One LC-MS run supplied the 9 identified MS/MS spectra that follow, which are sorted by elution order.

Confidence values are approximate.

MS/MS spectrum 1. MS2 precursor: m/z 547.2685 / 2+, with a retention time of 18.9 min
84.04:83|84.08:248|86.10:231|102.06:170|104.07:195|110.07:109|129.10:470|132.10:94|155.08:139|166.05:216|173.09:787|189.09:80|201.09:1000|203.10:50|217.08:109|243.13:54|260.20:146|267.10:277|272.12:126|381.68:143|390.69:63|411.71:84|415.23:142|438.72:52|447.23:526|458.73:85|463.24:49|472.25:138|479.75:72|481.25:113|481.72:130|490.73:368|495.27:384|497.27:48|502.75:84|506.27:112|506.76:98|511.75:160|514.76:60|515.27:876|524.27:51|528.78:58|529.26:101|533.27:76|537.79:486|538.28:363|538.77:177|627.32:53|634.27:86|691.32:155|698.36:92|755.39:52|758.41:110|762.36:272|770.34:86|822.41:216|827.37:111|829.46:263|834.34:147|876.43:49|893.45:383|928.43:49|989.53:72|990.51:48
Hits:
- AEAGSRM[Oxidation]DKL	99%
Modified residues: oxidation on M7
Chemical formula: C43H76N14O17S
Matched intensity: 52%
Cleavages seen: 5 of 9
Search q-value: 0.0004
Neutral mass: 1092.522 Da
Order taken from the database: G4-D8
Labelled peaks: 201.09 b(2)+; 515.27 parent-CH4SO++; 173.09 a(2)+; 447.23 y(8)++; 893.45 y(8)+; 829.46 y(8)-CH4SO+; 84.08 immonium K-NH3; 86.10 immonium L/I; 822.41 y(7)+; 102.06 immonium E; 511.75 y(9)++; 834.34 b(8)+; 260.20 y(2)+; 415.23 y(8)-CH4SO++; 481.72 b(9)++; 272.12 b(3)+; 758.41 y(7)-CH4SO+; 132.10 y(1)+; 770.34 b(8)-CH4SO+; 502.75 y(9)-H2O++; 411.71 y(7)++; 84.04 immonium E-H2O; 479.75 y(9)-CH4SO++; 876.43 y(8)-NH3+

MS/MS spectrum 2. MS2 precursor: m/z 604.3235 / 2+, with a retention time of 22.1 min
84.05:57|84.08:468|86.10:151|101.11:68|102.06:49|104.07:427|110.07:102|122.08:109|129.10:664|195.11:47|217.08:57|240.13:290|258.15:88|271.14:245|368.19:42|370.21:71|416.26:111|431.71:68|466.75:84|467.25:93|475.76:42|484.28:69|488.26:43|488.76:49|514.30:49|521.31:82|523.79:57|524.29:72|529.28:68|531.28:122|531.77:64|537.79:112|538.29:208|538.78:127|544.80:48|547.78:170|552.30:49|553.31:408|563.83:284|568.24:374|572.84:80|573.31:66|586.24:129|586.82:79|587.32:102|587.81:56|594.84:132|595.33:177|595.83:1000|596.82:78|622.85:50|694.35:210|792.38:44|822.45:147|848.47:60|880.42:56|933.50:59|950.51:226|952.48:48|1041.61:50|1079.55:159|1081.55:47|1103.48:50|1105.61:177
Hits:
- KEQKYDRQL	99%
Modified residues: none
Chemical formula: C52H86N16O17
Matched intensity: 30%
Cleavages seen: 7 of 8
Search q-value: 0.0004
Species: Homo sapiens
Neutral mass: 1206.632 Da
Order taken from the database: R7-Q8
Labelled peaks: 84.08 immonium K-NH3; 240.13 b(2)-H2O+; 950.51 y(7)+; 694.35 y(5)+; 1079.55 y(8)+; 86.10 immonium L/I; 822.45 y(6)+; 538.78 b(8)++; 531.28 y(4)+; 416.26 y(3)+; 467.25 y(7)-NH3++; 258.15 b(2)+; 466.75 y(7)-H2O++; 101.11 a(1)+; 531.77 y(8)-NH3++; 933.50 y(7)-NH3+; 84.05 immonium E-H2O; 102.06 immonium E; 514.30 b(4)+; 792.38 b(6)+; 475.76 y(7)++; 368.19 b(3)-H2O+

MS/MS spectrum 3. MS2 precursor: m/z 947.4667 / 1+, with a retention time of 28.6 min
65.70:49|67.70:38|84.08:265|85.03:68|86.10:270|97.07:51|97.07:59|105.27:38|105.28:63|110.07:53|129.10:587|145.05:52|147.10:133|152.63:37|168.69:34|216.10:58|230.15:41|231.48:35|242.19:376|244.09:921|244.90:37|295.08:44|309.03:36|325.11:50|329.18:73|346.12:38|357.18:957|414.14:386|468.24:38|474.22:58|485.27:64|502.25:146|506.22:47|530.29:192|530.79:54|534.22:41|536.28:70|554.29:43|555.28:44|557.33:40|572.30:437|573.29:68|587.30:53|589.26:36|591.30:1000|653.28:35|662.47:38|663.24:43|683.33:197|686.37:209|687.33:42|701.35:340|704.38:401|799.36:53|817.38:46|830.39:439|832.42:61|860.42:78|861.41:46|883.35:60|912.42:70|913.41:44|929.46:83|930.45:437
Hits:
- NEIKSEEV	99%
Modified residues: none
Chemical formula: C39H66N10O17
Matched intensity: 63%
Cleavages seen: 6 of 7
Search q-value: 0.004
Species: Homo sapiens
Neutral mass: 946.459 Da
Order taken from the database: N1-E2
Labelled peaks: 591.30 y(5)+; 357.18 b(3)+; 244.09 b(2)+; 830.39 b(7)+; 572.30 b(5)+; 704.38 y(6)+; 242.19 IK internal; 701.35 b(6)+; 86.10 immonium L/I; 84.08 immonium K-NH3; 686.37 y(6)-H2O+; 683.33 b(6)-H2O+; 929.46 parent-H2O+; 329.18 a(3)+; 485.27 b(4)+; 216.10 a(2)+; 474.22 KSEE internal; 555.28 b(5)-NH3+; 554.29 b(5)-H2O+; 468.24 b(4)-NH3+; 346.12 SEE internal

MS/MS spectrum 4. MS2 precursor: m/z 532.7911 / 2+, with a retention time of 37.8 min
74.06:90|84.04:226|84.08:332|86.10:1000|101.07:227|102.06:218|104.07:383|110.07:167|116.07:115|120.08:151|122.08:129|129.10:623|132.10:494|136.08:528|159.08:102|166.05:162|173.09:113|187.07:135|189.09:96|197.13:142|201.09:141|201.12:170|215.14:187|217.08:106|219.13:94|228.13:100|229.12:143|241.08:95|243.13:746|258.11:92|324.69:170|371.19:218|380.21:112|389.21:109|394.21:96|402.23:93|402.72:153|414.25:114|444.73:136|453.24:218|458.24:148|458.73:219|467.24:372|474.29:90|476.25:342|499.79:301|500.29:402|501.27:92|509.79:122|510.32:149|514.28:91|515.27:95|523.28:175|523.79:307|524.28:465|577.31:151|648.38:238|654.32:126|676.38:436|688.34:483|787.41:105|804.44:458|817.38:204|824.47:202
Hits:
- REKYVQEL	99%
Modified residues: none
Chemical formula: C47H77N13O15
Matched intensity: 52%
Cleavages seen: 5 of 7
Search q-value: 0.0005
Species: Homo sapiens
Neutral mass: 1063.568 Da
Order taken from the database: R1-K3
Labelled peaks: 86.10 immonium L/I; 243.13 y(2)-H2O+; 136.08 immonium Y; 132.10 y(1)+; 524.28 parent-NH3++; 804.44 b(6)+; 676.38 b(5)+; 467.24 b(7)++; 84.08 immonium K-NH3; 523.79 parent-H2O++; 648.38 a(5)+; 101.07 immonium Q; 84.04 immonium E-H2O; 458.73 b(7)-NH3++; 102.06 immonium E; 371.19 y(3)-H2O+; 402.72 b(6)++; 577.31 b(4)+; 458.24 b(7)-H2O++; 414.25 b(3)+; 389.21 y(3)+; 787.41 b(6)-NH3+; 228.13 VQ internal; 394.21 b(6)-NH3++; 258.11 QE internal

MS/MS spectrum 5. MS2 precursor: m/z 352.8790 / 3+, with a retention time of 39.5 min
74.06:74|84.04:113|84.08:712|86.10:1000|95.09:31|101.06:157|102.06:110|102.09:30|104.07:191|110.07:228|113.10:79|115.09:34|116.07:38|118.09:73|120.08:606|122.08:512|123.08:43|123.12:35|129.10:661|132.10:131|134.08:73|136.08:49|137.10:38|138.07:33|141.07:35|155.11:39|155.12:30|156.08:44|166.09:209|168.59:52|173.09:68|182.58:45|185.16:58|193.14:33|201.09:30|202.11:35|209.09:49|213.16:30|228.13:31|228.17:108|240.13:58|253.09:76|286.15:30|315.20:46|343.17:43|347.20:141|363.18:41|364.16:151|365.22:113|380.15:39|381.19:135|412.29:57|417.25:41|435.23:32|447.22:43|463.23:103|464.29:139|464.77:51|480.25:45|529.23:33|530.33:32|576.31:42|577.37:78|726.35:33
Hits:
- KDHVLVKAF	99%
Modified residues: none
Chemical formula: C50H81N13O12
Matched intensity: 55%
Cleavages seen: 6 of 8
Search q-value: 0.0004
Species: Homo sapiens
Neutral mass: 1055.615 Da
Order taken from the database: D2-H3, K7-A8
Labelled peaks: 86.10 immonium L/I; 84.08 immonium K-NH3; 120.08 immonium F; 110.07 immonium H; 166.09 y(1)+; 364.16 b(3)-NH3+; 347.20 parent-NH3+++; 464.29 y(4)+; 381.19 b(3)+; 365.22 y(3)+; 228.17 VK internal; 463.23 b(4)-NH3+; 577.37 y(5)+; 253.09 DH internal; 185.16 VL-CO internal; 412.29 LVKA internal; 464.77 y(8)++; 480.25 b(4)+; 182.58 b(3)-NH3++; 576.31 b(5)-NH3+; 363.18 b(3)-H2O+; 213.16 VL internal

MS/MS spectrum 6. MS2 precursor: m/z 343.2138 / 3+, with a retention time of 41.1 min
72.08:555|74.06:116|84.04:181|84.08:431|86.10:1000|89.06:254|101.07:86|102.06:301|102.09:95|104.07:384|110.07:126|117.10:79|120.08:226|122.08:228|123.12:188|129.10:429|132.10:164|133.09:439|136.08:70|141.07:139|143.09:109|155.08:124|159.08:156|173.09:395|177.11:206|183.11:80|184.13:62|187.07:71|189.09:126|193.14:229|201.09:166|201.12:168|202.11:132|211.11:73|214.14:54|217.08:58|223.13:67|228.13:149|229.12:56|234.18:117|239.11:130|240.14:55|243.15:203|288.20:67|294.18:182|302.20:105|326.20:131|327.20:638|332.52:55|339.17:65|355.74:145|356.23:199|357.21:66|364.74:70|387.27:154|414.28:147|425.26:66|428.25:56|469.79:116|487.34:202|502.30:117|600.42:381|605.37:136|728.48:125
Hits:
- AEVQIARKL	99%
Modified residues: none
Chemical formula: C45H82N14O13
Matched intensity: 39%
Cleavages seen: 5 of 8
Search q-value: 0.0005
Species: Homo sapiens
Neutral mass: 1026.620 Da
Order taken from the database: A1-E2, A6-K8
Labelled peaks: 86.10 immonium L/I; 72.08 immonium V; 84.08 immonium K-NH3; 173.09 a(2)+; 600.42 y(5)+; 102.06 immonium E; 487.34 y(4)+; 356.23 y(6)-NH3++; 84.04 immonium E-H2O; 201.09 b(2)+; 132.10 y(1)+; 414.28 y(7)++; 728.48 y(6)+; 469.79 y(8)-H2O++; 101.07 immonium Q; 364.74 y(6)++

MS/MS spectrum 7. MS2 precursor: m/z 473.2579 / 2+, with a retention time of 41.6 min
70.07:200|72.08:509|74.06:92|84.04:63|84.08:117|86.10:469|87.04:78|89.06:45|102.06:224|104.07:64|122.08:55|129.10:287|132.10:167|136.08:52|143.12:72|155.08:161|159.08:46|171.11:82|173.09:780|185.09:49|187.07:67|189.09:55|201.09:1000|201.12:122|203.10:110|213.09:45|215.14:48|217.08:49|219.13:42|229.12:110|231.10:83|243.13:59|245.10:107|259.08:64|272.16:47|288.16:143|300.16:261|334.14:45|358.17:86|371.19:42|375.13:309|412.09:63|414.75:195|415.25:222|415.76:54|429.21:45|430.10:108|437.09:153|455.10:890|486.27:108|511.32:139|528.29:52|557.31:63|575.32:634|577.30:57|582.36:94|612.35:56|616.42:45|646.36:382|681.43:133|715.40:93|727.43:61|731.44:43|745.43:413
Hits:
- AEVAPM[Oxidation]LKA	90%
Modified residues: oxidation on M6
Chemical formula: C41H72N10O13S
Matched intensity: 59%
Cleavages seen: 3 of 8
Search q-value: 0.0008
Species: Homo sapiens
Neutral mass: 944.501 Da
Order taken from the database: A1-E2, P5-A9
Labelled peaks: 201.09 b(2)+; 173.09 a(2)+; 575.32 y(5)+; 72.08 immonium V; 86.10 immonium L/I; 745.43 y(7)+; 646.36 y(6)+; 300.16 b(3)+; 102.06 immonium E; 70.07 immonium P; 288.16 y(5)++; 511.32 y(5)-CH4SO+; 681.43 y(7)-CH4SO+; 201.12 y(2)-NH3+; 84.08 immonium K-NH3; 229.12 EV internal; 486.27 PM[Oxidation]LK internal; 245.10 PM[Oxidation] internal; 582.36 y(6)-CH4SO+; 171.11 VA internal; 143.12 VA-CO internal; 84.04 immonium E-H2O; 272.16 a(3)+; 429.21 APM[Oxidation]L internal; 371.19 b(4)+

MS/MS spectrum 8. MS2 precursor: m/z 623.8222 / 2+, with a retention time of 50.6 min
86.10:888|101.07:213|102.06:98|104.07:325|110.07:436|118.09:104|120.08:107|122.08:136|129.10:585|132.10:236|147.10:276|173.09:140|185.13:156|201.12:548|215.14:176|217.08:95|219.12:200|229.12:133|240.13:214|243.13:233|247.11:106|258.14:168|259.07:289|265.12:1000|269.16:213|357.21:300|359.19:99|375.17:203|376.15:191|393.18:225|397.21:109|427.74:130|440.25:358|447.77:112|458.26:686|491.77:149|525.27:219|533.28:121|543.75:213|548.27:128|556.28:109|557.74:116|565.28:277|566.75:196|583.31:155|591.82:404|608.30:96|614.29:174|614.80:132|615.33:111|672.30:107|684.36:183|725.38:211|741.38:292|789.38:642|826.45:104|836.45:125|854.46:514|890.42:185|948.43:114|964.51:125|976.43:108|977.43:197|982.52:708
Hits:
- KEVTPEGLQM[Oxidation]V	99%
Modified residues: oxidation on M10
Chemical formula: C53H91N13O19S
Matched intensity: 63%
Cleavages seen: 8 of 10
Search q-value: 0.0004
Species: Homo sapiens
Neutral mass: 1245.630 Da
Order taken from the database: K1-E2, P5-E6
Labelled peaks: 265.12 y(2)+; 86.10 immonium L/I; 982.52 b(9)+; 458.26 b(4)+; 789.38 y(7)+; 201.12 y(2)-CH4SO+; 854.46 b(8)+; 591.82 parent-CH4SO++; 440.25 b(4)-H2O+; 357.21 b(3)+; 741.38 b(7)+; 565.28 b(10)++; 393.18 y(3)+; 525.27 PEGLQ internal; 240.13 b(2)-H2O+; 101.07 immonium Q; 725.38 y(7)-CH4SO+; 375.17 y(3)-H2O+; 376.15 y(3)-NH3+; 890.42 y(8)+; 684.36 b(6)+; 258.14 b(2)+; 491.77 b(9)++; 229.12 EV internal; 427.74 b(8)++; 836.45 b(8)-H2O+; 964.51 b(9)-H2O+; 556.28 b(10)-H2O++; 397.21 PEGL internal; 672.30 PEGLQM[Oxidation] internal; 247.11 y(2)-H2O+; 118.09 y(1)+; 102.06 immonium E

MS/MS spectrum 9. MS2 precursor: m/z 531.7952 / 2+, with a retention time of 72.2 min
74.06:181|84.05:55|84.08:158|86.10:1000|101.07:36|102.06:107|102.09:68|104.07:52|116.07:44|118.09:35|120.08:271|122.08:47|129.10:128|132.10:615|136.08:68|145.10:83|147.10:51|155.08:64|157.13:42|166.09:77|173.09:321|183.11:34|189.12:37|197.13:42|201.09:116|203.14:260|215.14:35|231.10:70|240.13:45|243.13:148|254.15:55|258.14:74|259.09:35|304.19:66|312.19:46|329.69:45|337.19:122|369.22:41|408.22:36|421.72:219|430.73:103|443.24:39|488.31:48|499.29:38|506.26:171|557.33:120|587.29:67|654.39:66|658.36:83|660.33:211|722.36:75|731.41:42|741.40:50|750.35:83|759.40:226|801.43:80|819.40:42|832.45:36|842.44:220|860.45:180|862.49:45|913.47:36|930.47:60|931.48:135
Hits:
- KETFPGVTAL	99%
Modified residues: none
Chemical formula: C49H79N11O15
Matched intensity: 71%
Cleavages seen: 6 of 9
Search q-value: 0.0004
Species: Homo sapiens
Neutral mass: 1061.576 Da
Order taken from the database: K1-E2, T3-F4, P5-G6
Labelled peaks: 86.10 immonium L/I; 132.10 y(1)+; 173.09 TA internal; 120.08 immonium F; 203.14 y(2)+; 759.40 b(7)+; 842.44 b(8)-H2O+; 421.72 b(8)-H2O++; 660.33 b(6)+; 74.06 immonium T; 860.45 b(8)+; 506.26 b(4)+; 84.08 immonium K-NH3; 931.48 b(9)+; 557.33 y(6)+; 102.06 immonium E; 430.73 b(8)++; 145.10 TA-CO internal; 258.14 b(2)+; 231.10 ET internal; 304.19 y(3)+; 155.08 PG internal; 254.15 PGV internal; 84.05 immonium E-H2O; 741.40 b(7)-H2O+; 240.13 b(2)-H2O+; 731.41 a(7)+; 913.47 b(9)-H2O+

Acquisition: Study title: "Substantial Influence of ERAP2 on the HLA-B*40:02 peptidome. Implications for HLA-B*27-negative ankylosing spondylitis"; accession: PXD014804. The biological source of the sample is Homo sapiens. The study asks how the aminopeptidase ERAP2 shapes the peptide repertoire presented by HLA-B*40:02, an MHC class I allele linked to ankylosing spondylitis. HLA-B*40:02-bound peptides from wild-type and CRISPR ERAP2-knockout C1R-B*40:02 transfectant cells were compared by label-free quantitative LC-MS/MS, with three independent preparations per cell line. Protease treatment was omitted before the peptides were measured. Fragment spectra were generated by HCD and measured on Q Exactive.